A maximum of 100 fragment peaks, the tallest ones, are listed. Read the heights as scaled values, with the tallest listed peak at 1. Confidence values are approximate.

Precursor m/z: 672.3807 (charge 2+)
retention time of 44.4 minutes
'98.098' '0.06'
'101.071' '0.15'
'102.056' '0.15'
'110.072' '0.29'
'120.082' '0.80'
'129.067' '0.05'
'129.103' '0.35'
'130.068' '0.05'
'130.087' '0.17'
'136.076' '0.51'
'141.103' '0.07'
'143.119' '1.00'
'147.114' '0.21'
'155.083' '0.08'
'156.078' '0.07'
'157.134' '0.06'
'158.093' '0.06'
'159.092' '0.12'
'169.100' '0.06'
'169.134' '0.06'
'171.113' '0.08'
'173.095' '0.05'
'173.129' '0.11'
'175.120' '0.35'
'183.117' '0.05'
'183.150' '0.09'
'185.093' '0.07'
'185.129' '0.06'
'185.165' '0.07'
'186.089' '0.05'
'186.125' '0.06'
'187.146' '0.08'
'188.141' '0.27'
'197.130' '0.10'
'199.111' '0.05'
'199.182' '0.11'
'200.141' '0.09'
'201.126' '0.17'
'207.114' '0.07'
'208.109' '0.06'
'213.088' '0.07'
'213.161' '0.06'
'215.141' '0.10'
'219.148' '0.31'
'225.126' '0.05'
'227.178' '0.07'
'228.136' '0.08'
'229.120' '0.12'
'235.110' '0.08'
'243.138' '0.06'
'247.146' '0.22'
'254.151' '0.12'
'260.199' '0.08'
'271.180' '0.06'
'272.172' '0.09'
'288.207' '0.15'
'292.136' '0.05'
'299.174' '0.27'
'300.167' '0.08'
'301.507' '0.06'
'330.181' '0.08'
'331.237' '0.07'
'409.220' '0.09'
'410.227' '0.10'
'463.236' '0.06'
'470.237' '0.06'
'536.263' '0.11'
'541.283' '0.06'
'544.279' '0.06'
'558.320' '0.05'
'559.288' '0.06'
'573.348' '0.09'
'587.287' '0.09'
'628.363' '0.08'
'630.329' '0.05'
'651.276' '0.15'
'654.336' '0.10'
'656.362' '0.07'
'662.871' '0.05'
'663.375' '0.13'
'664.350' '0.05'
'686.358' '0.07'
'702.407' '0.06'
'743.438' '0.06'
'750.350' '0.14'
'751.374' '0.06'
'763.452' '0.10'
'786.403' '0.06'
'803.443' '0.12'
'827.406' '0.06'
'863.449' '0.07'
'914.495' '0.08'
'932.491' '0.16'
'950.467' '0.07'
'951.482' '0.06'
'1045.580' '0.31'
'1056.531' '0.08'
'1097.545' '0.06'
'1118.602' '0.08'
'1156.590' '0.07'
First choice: (cam)-LQLETEIEALK
Reliability: fairly confident, 90%
Modifications: carbamidomethylation on the N-terminus | Explained intensity: 29% | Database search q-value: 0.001 | Protein: Keratin, type I cytoskeletal 18 (KRT18, P05783) | Position in protein: 197-207 | Organism: Homo sapiens | Precursor neutral mass: 1342.747 Da | Residues whose order the peaks leave open: E6-E8
Peak annotations: a1 at 143.119; y1-H2O at 129.103; y9 at 1045.580; b2 at 299.174; y1 at 147.114; y1-NH3 at 130.087; y8 at 932.491; E immonium at 102.056; Q immonium at 101.071; precursor-H2O^2+ at 663.375; y7 at 803.443; b1 at 171.113; y2 at 260.199; y8-H2O at 914.495; y3 at 331.237; a2 at 271.180; y6 at 702.407

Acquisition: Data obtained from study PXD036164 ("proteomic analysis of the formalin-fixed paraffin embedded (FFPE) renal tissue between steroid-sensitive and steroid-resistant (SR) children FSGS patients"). The biological source of the sample is Homo sapiens. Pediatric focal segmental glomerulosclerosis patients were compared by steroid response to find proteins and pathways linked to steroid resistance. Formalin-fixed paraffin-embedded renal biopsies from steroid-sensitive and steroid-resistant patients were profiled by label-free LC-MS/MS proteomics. Experimental condition: material: kidney biopsy, formalin-fixed paraffin-embedded; clinical group: focal segmental glomerulosclerosis (children). Proteins were proteolysed with trypsin. Acquired on Q Exactive HF with HCD.